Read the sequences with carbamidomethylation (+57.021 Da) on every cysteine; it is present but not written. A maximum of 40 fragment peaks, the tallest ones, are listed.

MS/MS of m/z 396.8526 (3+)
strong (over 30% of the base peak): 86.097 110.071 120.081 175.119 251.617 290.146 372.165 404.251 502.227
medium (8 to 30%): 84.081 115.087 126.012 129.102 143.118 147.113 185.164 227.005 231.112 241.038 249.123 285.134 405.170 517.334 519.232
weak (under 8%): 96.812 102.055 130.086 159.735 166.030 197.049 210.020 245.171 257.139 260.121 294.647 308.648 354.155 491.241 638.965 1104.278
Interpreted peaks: 175.119: y1 +R, 290.146: y2 +D, 405.170: y3 +D, 502.227: y4 +P, 251.617: y4²⁺, 372.165: b3 +SFH, 519.232: b4 +F, 260.121: b4²⁺, 308.648: b5²⁺ +P, 354.155: b3-H2O, 491.241: a4, 257.139: internal FH-CO, 285.134: internal FH, 110.071: immonium H, 120.081: immonium F
Best hit: SFHFPAPDDR, confident
Elemental formula: C54H73N15O16 | Monoisotopic mass: 1187.5360 Da | Error: -0.0 ppm | Intensity explained: 52% | Cleavages seen: 7 of 9 | Protein match: Insulin-like growth factor-binding protein-like 1 (IGFBPL1, Q8WX77) | Precursor neutral mass: 1187.536 Da

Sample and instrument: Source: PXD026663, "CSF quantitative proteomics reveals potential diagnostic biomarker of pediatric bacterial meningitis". Taxon: Homo sapiens. Label-free proteomics of cerebrospinal fluid from children with bacterial meningitis, viral meningitis and non-infected hospital controls. The aim is to find proteins that distinguish bacterial meningitis from the other groups as diagnostic biomarkers. The sample: material: cerebrospinal fluid. The peptides result from digestion with trypsin. The instrument was Q Exactive. Where isotope peaks gave a fragment's charge, it was converted to its singly charged m/z.